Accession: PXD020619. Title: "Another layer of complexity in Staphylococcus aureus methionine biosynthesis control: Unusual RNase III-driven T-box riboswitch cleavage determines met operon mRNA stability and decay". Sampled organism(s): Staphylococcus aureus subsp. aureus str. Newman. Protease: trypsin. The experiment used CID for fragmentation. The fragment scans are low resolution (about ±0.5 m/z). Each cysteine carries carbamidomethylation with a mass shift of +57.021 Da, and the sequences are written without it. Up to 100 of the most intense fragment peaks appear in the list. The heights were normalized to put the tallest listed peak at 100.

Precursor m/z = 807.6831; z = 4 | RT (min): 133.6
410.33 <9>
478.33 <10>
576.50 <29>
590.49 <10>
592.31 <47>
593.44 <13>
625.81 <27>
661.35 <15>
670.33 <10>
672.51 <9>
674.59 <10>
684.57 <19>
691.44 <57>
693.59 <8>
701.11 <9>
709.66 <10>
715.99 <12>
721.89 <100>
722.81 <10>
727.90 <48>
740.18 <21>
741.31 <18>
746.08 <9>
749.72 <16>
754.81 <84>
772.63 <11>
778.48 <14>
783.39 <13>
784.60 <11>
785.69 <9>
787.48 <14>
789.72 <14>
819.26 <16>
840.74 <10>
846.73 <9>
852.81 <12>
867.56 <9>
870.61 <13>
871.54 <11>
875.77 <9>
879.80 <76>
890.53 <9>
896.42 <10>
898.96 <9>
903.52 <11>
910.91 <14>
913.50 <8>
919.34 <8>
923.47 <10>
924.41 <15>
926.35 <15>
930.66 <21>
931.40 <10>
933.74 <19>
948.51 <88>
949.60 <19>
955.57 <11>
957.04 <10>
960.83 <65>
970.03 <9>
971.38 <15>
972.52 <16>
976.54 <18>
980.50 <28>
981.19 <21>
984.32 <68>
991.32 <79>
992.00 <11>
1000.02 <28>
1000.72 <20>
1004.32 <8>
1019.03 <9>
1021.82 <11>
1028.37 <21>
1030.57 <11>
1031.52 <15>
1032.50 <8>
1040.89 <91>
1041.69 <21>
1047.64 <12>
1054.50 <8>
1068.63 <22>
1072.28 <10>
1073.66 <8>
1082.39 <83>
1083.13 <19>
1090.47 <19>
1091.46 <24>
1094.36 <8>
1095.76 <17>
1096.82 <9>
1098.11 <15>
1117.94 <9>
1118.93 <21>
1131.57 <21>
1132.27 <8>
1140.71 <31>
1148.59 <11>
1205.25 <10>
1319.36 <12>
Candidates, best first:
- VPVATGSLTELTVVLEKQDVTVEQVNEAMK: highly likely
Elemental formula: C140H239N35O49S | Precursor mass error: +0.8 ppm | Precursor neutral mass: 3226.703 Da | Order not shown by the fragments: V1-E10, T12-V13, V14-Q18, E27-K30
Labelled peaks:
b20^2+ 1040.89
y8 948.51
b21-H2O^2+ 1082.39
b19^2+ 991.32
y6 691.44
y5 592.31
b22^2+ 1140.71
y17^2+ 980.50
b21^2+ 1091.46
b11 1068.63
y8 isotope 949.60
b18^2+ 933.74
y7 819.26
y5 isotope 593.44
y9 1047.64
b10 955.57
y10 1148.59
y4 478.33
b23^2+ 1205.25